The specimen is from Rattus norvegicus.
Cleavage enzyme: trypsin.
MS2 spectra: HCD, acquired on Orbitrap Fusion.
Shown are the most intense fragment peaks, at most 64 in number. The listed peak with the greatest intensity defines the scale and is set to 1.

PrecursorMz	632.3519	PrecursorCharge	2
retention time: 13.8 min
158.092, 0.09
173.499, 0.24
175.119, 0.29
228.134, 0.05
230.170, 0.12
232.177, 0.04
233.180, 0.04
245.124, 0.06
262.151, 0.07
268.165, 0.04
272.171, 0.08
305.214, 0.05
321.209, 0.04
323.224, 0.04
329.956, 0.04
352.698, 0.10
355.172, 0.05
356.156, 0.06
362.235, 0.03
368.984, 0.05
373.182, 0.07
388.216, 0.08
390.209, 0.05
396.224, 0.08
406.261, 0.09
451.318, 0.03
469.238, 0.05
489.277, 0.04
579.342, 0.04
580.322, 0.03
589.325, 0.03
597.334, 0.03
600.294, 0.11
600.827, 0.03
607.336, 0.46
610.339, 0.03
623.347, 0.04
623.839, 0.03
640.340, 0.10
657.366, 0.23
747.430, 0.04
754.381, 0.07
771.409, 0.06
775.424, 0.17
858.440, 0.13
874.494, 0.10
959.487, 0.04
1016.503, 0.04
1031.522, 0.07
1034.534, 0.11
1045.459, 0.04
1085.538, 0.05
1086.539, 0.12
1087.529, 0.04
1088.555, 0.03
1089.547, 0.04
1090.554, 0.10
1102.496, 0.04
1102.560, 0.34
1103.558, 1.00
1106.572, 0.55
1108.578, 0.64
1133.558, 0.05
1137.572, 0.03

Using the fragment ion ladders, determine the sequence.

The precursor's neutral mass is 1262.689 Da, given m/z 632.3519 and charge 2+.

y series, read from the C-terminus, starting from water plus a proton (19.018):
y1 175.119: +156.101 = R
y2 262.151: +87.032 = S
y3 390.209: +128.058 = Q
y4 489.277: +99.068 = V
y6 657.366: +168.089 = possibly A + P
y7 771.409: +114.043 = N
y8 858.440: +87.031 = S
End of the y ladder to MH+: 405.26 = T with the terminal +304.21

The b-ion series, read from the N-terminus, with a start of 1.007 (one proton):
b1 406.261: +405.254 = T with the terminal +304.21
b3 607.336: +201.075 = possibly N + S
b5 775.424: +168.088 = possibly A + P
b6 874.494: +99.070 = V
How far from the last b ion to MH+ minus water? 371.19 = an unresolved gap

That gives [TMTpro]-TSN{168.088}VQSR; these steps do not settle the rest.

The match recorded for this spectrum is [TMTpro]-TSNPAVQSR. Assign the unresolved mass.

168.088 = PA (calculated 168.090)
The peptide's calculated mass is 1262.690 Da.

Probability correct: 99%
Peak assignments:
| m/z | ion |
|---|---|
| 175.119 | y1 |
| 262.151 | y2 |
| 390.209 | y3 |
| 489.277 | y4 |
| 657.366 | y6 |
| 771.409 | y7 |
| 858.440 | y8 |
| 406.261 | b1 |
| 607.336 | b3 |
| 775.424 | b5 |
| 874.494 | b6 |
| 158.092 | y1-NH3 |
| 245.124 | y2-NH3 |
| 373.182 | y3-NH3 |
| 640.340 | y6-NH3 |
| 754.381 | y7-NH3 |
| 589.325 | b3-H2O |
| 579.342 | a3 |
| 747.430 | a5 |
| 623.347 | p-H2O^2 |
| 623.839 | p-NH3^2 |
| 268.165 | PAV internal |
| 396.224 | PAVQ internal |
| 305.214 | cleaved tag |